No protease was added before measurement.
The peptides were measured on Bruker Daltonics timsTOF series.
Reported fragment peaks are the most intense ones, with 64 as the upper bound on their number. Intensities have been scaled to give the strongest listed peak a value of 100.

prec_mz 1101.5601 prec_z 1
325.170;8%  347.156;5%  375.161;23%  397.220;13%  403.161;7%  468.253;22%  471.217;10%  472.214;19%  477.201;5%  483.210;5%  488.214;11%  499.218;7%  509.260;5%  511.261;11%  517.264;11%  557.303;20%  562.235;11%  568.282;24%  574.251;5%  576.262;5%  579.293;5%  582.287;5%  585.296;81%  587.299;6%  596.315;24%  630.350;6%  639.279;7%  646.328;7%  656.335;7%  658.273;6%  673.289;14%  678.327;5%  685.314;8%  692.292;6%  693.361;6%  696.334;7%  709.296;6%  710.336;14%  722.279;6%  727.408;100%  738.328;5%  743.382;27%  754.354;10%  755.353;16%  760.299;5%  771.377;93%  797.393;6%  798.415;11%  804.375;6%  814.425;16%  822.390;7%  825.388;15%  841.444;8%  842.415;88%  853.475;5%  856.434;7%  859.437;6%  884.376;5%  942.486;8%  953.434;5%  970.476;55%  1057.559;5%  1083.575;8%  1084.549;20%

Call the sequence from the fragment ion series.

Charge 1+ and m/z 1101.5601 put the neutral mass of the precursor at 1100.553 Da.

y ladder, read from the C-terminal end, beginning with water plus a proton (19.018):
y 517.264: +498.246 = a gap, left open
y 630.350: +113.086 = L/I
y 727.408: +97.058 = P
y 841.444: +114.036 = N
Step from the final y ion to the whole peptide (MH+): 260.12 = possibly L/I + M(+15.99), or P + Y (order not shown)

From the N-terminus, the b series, with one proton (1.007) as its origin:
b 375.161: +374.154 = a gap, left open
b 472.214: +97.053 = P
b 585.296: +113.082 = L/I
b 771.377: +186.081 = W
b 842.415: +71.038 = A
b 970.476: +128.061 = Q
Spacing between the final b ion and MH+ minus water: 113.07 = L/I

Sequence with mass gaps: {260.12}NPLWAQL. Any L could be I.

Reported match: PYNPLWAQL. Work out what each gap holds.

- PY: calculated 260.116, observed 260.12
Calculated mass 1100.565 Da; observed 1100.553 Da.

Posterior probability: 0.99
Peak assignments: y(6) = 727.408 | b(6) = 771.377 | b(7) = 842.415 | b(5) = 585.296 | b(8) = 970.476 | a(6) = 743.382 | internal-PLWAQ = 596.315 | b(5)-NH3 = 568.282 | b(3) = 375.161 | internal-PLWA = 468.253 | a(5) = 557.303 | parent-NH3 = 1084.549 | b(4) = 472.214 | a(7) = 814.425 | b(7)-NH3 = 825.388 | internal-PLW = 397.220 | internal-NPLW = 511.261 | y(4) = 517.264 | b(6)-NH3 = 754.354 | y(7) = 841.444 | parent-H2O = 1083.575 | y(5) = 630.350 | b(8)-NH3 = 953.434